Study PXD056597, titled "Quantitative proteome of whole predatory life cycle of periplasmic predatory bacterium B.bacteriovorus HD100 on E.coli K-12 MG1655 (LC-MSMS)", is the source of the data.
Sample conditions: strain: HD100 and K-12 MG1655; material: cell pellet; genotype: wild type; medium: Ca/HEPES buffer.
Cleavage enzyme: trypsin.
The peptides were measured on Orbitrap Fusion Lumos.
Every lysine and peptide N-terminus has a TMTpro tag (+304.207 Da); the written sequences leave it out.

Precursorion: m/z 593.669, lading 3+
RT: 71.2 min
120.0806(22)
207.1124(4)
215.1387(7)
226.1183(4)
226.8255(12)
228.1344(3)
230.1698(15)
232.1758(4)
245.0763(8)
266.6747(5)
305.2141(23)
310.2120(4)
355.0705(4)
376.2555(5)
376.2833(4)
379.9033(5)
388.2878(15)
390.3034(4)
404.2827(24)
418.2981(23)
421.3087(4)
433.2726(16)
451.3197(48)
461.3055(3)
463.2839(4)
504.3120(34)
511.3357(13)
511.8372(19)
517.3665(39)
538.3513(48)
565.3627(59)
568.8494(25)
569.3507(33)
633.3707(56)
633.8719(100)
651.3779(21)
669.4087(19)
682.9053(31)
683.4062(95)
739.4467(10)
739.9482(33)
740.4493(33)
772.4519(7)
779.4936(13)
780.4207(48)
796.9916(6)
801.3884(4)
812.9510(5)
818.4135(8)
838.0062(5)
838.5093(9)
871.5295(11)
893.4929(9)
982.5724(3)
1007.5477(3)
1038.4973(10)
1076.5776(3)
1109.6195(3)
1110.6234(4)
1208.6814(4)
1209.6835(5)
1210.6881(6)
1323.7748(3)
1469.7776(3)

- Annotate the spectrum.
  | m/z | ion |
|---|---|
| 120.0806 | F immonium |
| 305.2141 | intact tag |
| 433.2726 | b1 |
| 451.3197 | y1 |
| 504.3120 | b2 |
| 538.3513 | y2 |
| 633.3707 | b3-H2O |
| 651.3779 | b3 |
| 772.4519 | y4 |
| 780.4207 | b4 |
| 1007.5477 | b6 |
| 1076.5776 | b7-H2O |

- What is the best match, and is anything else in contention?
  QAFELNSFSK
Est. probability: 0.99

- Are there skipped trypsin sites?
  No site was missed.

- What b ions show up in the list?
  b1, b2, b3, b4 and b6.

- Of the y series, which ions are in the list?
  y1, y2 and y4.

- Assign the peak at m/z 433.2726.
  m/z 433.2726 is identified as b1, representing the first residue (Q), charge 1+.